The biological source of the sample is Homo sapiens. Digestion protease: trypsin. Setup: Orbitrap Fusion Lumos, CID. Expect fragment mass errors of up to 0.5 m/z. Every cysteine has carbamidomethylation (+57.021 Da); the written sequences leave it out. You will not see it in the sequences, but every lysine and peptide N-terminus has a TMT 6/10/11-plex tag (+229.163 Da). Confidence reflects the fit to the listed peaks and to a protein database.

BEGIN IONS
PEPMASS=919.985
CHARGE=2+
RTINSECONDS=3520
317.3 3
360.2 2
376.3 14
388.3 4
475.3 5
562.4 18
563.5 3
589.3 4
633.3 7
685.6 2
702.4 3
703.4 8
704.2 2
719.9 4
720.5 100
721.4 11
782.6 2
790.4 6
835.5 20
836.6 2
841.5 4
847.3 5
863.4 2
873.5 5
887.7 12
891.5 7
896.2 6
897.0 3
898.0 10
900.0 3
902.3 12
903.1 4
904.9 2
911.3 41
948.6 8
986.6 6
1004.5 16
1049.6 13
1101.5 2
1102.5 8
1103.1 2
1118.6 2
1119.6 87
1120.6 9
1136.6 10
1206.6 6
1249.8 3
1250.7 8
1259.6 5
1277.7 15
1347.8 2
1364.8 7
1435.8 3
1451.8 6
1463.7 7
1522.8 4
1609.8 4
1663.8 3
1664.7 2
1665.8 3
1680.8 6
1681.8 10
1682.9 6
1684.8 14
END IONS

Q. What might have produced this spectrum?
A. SASNNSTIDSAWK
Reliability: very high

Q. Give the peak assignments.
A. y1 376.3 | y2 562.4 | y3 633.3 | y4 720.5 | y5 835.5 | y6 948.6 | y7 1049.6 | y8 1136.6 | y9 1250.7 | y10 1364.8 | y11 1451.8 | y12 1522.8 | b1 317.3 | b2 388.3 | b3 475.3 | b4 589.3 | b5 703.4 | b6 790.4 | b7 891.5 | b8 1004.5 | b9 1119.6 | b10 1206.6 | b11 1277.7 | b12 1463.7 | y4-H2O 702.4 | y8-H2O 1118.6 | y10-NH3 1347.8 | b7-H2O 873.5 | b8-H2O 986.6 | b9-H2O 1101.5 | b9-NH3 1102.5 | b11-H2O 1259.6 | a2 360.2 | a7 863.4 | a12 1435.8 | precursor-H2O(2+) 911.3 | y2+i 563.5 | b5+i 704.2 | y4+i 721.4 | y5+i 836.6 | b9+i 1120.6

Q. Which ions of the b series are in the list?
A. b1, b2, b3, b4, b5, b6, b7, b8, b9, b10, b11 and b12.